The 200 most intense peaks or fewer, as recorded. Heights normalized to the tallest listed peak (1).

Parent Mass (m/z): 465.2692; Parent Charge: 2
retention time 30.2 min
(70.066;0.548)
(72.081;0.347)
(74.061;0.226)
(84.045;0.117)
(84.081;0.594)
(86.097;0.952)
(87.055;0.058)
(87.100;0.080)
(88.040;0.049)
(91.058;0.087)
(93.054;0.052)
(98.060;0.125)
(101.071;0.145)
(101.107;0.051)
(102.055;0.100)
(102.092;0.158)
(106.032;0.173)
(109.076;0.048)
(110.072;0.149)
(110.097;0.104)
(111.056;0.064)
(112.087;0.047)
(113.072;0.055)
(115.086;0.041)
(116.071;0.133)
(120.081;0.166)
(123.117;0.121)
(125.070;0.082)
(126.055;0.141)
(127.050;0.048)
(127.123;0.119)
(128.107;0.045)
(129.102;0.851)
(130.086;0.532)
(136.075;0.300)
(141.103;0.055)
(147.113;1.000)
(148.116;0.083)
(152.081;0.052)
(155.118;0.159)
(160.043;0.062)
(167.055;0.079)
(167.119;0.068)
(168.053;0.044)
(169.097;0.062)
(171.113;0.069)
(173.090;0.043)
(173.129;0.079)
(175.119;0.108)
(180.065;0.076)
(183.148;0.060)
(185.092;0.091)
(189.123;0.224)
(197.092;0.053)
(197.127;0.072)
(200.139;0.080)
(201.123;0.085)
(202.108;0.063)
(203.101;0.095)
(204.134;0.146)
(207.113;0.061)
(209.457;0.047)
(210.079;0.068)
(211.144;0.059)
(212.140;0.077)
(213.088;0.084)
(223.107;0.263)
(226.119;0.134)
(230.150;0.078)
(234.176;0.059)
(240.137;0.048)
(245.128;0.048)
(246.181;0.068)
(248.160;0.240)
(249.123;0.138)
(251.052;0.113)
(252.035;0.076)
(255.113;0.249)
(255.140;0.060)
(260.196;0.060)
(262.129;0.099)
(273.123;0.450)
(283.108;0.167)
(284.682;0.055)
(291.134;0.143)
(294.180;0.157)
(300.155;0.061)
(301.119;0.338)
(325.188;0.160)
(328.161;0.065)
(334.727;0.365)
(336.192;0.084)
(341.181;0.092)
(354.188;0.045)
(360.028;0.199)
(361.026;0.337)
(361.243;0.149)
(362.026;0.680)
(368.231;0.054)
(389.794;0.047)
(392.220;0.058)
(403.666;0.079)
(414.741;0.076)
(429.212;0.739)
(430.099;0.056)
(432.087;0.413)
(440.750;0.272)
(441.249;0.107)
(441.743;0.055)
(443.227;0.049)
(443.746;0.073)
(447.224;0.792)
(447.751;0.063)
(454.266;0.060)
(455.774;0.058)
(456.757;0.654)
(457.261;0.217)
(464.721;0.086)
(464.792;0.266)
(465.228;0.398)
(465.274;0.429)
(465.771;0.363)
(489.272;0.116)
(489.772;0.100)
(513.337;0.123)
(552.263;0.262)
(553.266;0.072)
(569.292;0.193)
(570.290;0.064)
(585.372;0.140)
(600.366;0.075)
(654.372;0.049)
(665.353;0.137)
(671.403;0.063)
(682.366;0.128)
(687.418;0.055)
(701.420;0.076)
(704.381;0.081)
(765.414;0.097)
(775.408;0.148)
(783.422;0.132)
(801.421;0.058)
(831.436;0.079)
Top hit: KDPEVLTK (strong)
Mods: none
Calculated mass: 928.5229 Da
Mass error: +1.0 ppm
Intensity explained: 35%
Bonds covered: 4 of 7
Taxon: Mus musculus
What each peak is: y1 (147.113), Imm-L/I (86.097), y1-H2O (129.102), precursor-NH3++ (456.757), Imm-K-NH3 (84.081), Imm-P (70.066), y1-NH3 (130.086), Imm-V (72.081), b5-NH3 (552.263), y2 (248.160), Imm-T (74.061), precursor-NH3++ iso1 (457.261), b5 (569.292), y3 (361.243), b6-NH3 (665.353), b2-H2O (226.119), b7 (783.422), Imm-E-H2O (84.045), Imm-E (102.055), b7-H2O (765.414), b3 (341.181), y1 iso1 (148.116), Imm-L/I iso1 (87.100), y2-H2O (230.150), b5-NH3 iso1 (553.266), b5 iso1 (570.290), b7++ (392.220), a1 (101.107), Imm-D (88.040)

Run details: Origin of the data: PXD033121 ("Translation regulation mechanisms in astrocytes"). The sample was sourced from Mus musculus. The protein sample was treated with trypsin for digestion. MS2 spectra: HCD, acquired on Q Exactive HF.